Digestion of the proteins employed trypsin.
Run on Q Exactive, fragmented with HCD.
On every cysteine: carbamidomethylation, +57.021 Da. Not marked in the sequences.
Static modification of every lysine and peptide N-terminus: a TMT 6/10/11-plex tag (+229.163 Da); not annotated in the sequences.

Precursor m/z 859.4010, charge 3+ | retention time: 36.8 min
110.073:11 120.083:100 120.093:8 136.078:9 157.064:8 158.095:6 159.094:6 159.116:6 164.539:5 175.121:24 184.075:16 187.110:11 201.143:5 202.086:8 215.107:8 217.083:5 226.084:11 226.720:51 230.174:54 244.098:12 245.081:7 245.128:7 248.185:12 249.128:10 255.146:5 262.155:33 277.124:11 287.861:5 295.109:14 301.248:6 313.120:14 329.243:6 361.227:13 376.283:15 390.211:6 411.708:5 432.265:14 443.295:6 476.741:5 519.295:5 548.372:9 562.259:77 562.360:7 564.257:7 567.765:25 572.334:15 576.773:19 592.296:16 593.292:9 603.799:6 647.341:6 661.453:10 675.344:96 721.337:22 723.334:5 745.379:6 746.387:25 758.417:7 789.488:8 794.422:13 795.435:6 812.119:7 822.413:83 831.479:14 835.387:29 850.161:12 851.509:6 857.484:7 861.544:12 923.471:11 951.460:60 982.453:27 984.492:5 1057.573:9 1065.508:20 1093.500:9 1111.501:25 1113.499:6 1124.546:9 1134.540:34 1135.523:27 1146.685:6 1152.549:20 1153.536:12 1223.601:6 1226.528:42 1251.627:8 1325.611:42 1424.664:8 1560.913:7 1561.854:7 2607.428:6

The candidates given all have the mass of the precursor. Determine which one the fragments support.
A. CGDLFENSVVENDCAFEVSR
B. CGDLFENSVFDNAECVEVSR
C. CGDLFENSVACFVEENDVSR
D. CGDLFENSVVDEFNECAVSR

D, that is, CGDLFENSVVDEFNECAVSR.

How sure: 0.99
Fragment assignments: immonium F at 120.08, y1-NH3 at 158.10, int(SV-CO) at 159.12, y1 at 175.12, int(NS-H2O) at 184.08, int(SV) at 187.11, int(NS) at 202.09, int(VD) at 215.11, int(DE-CO) at 217.08, int(EN-H2O) at 226.08, intact tag at 230.17, int(EN) at 244.10, int(DE) at 245.08, y2-NH3 at 245.13, int(FE-CO) at 249.13, y2 at 262.16, int(FE) at 277.12, y3 at 361.23, b1 at 390.21, y4 at 432.27, b3 at 562.26, y5 at 592.30, y5 isotope at 593.29, a4 at 647.34, b4 at 675.34, y6 at 721.34, a5 at 794.42, a5 isotope at 795.44, b5 at 822.41, y7 at 835.39, a6 at 923.47, b6 at 951.46, y8 at 982.45, b7 at 1065.51, y9-H2O at 1093.50, y9 at 1111.50, a8 at 1124.55, b8-H2O at 1134.54, b8-NH3 at 1135.52, b8 at 1152.55, b8 isotope at 1153.54, a9 at 1223.60, y10 at 1226.53, b9 at 1251.63, y11 at 1325.61, y12 at 1424.66